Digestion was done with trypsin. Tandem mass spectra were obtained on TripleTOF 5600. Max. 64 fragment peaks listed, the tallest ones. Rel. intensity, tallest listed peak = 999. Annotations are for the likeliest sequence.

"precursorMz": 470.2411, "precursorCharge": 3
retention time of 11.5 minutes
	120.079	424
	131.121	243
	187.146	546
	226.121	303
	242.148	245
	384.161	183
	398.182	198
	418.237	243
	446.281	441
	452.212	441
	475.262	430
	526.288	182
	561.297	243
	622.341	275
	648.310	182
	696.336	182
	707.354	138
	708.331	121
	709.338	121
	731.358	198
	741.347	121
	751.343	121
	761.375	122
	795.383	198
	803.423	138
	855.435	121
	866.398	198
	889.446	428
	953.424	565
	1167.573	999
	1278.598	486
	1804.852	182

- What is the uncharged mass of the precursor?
  1407.701 Da, obtained as 3 × (m/z − 1.00728).

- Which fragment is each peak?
  242.148 -> b2; 398.182 -> y7^2; 526.288 -> b5-NH3; 561.297 -> y5; 648.310 -> y12^2; 708.331 -> y6; 731.358 -> y7-CH4SO; 866.398 -> y8; 953.424 -> y9; 1167.573 -> y11; 1278.598 -> y12-NH3

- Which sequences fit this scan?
  IQTISASM(ox)DGNKK
Confidence: very strong, 99%

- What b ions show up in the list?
  b2.